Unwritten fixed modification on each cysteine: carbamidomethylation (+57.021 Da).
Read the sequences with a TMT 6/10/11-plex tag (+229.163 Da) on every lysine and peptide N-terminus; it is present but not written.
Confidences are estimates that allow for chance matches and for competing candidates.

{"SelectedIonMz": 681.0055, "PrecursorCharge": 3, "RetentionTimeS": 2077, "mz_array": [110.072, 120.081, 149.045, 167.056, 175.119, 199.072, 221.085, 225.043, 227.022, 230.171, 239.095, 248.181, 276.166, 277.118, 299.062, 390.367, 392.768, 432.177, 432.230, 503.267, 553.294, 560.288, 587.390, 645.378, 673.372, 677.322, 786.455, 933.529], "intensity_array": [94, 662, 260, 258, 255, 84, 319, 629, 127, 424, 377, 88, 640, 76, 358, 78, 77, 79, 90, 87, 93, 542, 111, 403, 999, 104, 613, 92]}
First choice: SDAGLIFESNTAGGTDTR [high]
Mods: only the fixed ones | Calculated mass: 2039.9963 Da | Share of listed intensity explained: 62% | Bond coverage: 9 of 17 | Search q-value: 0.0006 | From protein: Complement C3 (c3a.2, Q3MU74) | Position in protein: 636-653 | Organism: Danio rerio | Observed mass: 2039.995 Da | Order not fixed by the main ion series: S1-D2, E8-T11, A12-D16
Peak assignments: 120.08: imm F, 175.12: y1, 230.17: intact tag, 276.17: y2, 277.12: int. FE, 432.23: b2, 503.27: b3, 560.29: b4, 645.38: a5, 673.37: b5, 677.32: y7, 786.46: b6, 933.53: b7

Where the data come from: Taxon: Danio rerio. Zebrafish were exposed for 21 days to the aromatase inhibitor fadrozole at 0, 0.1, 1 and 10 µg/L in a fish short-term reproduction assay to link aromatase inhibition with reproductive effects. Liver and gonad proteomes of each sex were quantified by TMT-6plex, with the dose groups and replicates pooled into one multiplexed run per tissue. Experimental condition: material: liver; time: 21 days exposure. The digest was prepared with trypsin. Source instrument: Q Exactive.